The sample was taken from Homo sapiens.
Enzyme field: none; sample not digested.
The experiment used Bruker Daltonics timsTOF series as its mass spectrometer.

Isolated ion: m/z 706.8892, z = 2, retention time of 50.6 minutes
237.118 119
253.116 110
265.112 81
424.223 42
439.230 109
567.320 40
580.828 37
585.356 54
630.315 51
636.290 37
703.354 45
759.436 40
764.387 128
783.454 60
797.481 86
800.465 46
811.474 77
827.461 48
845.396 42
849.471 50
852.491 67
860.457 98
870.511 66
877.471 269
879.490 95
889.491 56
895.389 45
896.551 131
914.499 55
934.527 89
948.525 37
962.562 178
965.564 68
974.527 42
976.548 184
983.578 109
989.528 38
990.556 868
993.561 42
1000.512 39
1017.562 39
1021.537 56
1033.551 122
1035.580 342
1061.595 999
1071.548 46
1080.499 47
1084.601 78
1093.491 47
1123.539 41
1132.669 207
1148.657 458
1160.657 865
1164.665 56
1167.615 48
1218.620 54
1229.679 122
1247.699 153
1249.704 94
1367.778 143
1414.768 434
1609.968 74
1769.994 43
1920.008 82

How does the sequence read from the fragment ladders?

The precursor has m/z 706.8892 and charge 2+, which gives a neutral mass of 1411.764 Da.

y series | from C-terminus | start H2O + H+ (19.018):
y2 253.116: +234.098 = a gap that fits A + Y, or F + S, or H + P (order open)
y ion 934.527: +681.411 = a gap (residues unknown)
y ion 1035.580: +101.053 = T
y ion 1148.657: +113.077 = L/I
From the last y ion to the intact peptide (MH+): 264.11 = a gap that fits T + Y (order open)

Start at 1.007 (a proton) and follow the b series from the N-terminus:
b2 265.112: +264.105 = a gap that fits T + Y (order open)
b ion 764.387: +499.275 = a gap (residues unknown)
b ion 877.471: +113.084 = L/I
b ion 990.556: +113.085 = L/I
b ion 1061.595: +71.039 = A
b ion 1160.657: +99.062 = V
b ion 1247.699: +87.042 = S
The last b ion falls 147.06 short of MH+ minus water, which corresponds to F

Between the cleavages of b 764.387 and y 934.527, by the precursor mass: 285.14 = a gap that fits E + R, or V + W (order open)

Partial sequence: <264.105>LT<285.14>LLAVSF. Each L may be isoleucine.

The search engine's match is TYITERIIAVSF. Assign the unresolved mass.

264.105 = TY (calculated 264.111)
285.14 = ER (calculated 285.144)
The whole peptide comes to 1411.771 Da, against 1411.764 measured.

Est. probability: 99%
Peaks accounted for: b9 (1061.595), b8 (990.556), b10 (1160.657), y10 (1148.657), y9 (1035.580), b7 (877.471), a10 (1132.669), a8 (962.562), b11 (1247.699), b6 (764.387), b11-H2O (1229.679), a2 (237.118), y2 (253.116), b7++ (439.230), b7-NH3 (860.457), y8 (934.527), b2 (265.112), a7 (849.471), y9-H2O (1017.562), b10++ (580.828)